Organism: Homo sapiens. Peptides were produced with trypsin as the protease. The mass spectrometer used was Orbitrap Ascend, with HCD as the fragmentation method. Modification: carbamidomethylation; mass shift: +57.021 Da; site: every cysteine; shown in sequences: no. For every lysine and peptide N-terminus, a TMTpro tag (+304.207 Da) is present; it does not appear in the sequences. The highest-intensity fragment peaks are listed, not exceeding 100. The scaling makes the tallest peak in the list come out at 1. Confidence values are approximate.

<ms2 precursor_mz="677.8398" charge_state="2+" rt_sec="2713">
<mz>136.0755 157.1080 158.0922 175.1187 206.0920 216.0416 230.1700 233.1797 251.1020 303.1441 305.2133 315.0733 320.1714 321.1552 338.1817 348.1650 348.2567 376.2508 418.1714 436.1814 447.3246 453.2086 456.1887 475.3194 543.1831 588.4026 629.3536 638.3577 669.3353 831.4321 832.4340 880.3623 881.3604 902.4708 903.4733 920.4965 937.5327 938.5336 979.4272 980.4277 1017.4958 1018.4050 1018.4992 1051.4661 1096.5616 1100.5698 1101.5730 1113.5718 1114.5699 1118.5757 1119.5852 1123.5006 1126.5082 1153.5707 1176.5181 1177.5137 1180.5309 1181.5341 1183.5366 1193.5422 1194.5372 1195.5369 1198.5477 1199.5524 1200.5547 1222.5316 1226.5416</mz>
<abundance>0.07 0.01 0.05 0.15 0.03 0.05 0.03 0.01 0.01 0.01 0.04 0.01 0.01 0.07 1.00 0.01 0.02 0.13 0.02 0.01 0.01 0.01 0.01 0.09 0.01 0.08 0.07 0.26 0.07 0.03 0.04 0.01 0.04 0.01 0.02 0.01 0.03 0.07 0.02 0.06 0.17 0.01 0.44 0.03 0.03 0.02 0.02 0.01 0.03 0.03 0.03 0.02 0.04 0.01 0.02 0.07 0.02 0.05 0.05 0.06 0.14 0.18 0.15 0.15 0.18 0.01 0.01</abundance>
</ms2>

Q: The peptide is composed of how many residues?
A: 8 amino acid residues.

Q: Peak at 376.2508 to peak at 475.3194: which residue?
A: A residue mass of 99.0684, that of valine (V), matches the observed gap of 99.0686.

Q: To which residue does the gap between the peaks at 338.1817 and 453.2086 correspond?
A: Here the gap is 115.0269, a match for aspartate (D) with its residue mass of 115.0269.

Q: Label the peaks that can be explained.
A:
y1: 175.1187
y2: 338.1817
y3: 453.2086
y6: 880.3623
y7: 979.4272
b1: 376.2508
b2: 475.3194
b3: 588.4026
b4: 831.4321
b5: 902.4708
b6: 1017.4958
y1-H2O: 157.1080
y1-NH3: 158.0922
y2-H2O: 320.1714
y2-NH3: 321.1552
y3-NH3: 436.1814
a1: 348.2567
a2: 447.3246
int Y[Phospho]A: 315.0733
int VLY[Phospho]: 456.1887
int LY[Phospho]AD: 543.1831
immonium Y: 136.0755
immonium Y(ph): 216.0416
intact tag: 305.2133

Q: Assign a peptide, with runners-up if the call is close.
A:
1) AVLY[Phospho]ADYR: 99%

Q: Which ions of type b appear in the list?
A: b1, b2, b3, b4, b5 and b6.

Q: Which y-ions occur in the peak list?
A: y1, y2, y3, y6 and y7.